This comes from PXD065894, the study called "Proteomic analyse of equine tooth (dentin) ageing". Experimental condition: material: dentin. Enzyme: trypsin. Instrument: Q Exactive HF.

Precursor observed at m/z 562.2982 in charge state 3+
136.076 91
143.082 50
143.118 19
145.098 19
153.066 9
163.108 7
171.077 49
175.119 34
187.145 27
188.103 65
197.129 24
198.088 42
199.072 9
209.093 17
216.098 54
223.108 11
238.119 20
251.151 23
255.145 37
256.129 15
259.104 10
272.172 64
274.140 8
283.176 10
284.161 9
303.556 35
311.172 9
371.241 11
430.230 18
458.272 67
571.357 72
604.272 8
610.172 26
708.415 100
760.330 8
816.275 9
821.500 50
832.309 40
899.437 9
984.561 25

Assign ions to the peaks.
175.119	y1 +R
272.172	y2 +P
371.241	y3 +V
458.272	y4 +S
571.357	y5 +L
708.415	y6 +H
821.500	y7 +L
984.561	y8 +Y
216.098	b2 +NT
255.145	y2-NH3
198.088	b2-H2O
199.072	b2-NH3
311.172	b3-H2O
188.103	a2
197.129	VP internal
251.151	LH internal
259.104	SGN internal
284.161	SVP internal
136.076	imm. Y

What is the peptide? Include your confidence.
NTLGGSGNYLHLSVPR 0.99

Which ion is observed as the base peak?
m/z 708.415 is identified as y6, representing the last 6 residues (HLSVPR), charge 1+.

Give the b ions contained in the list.
b2.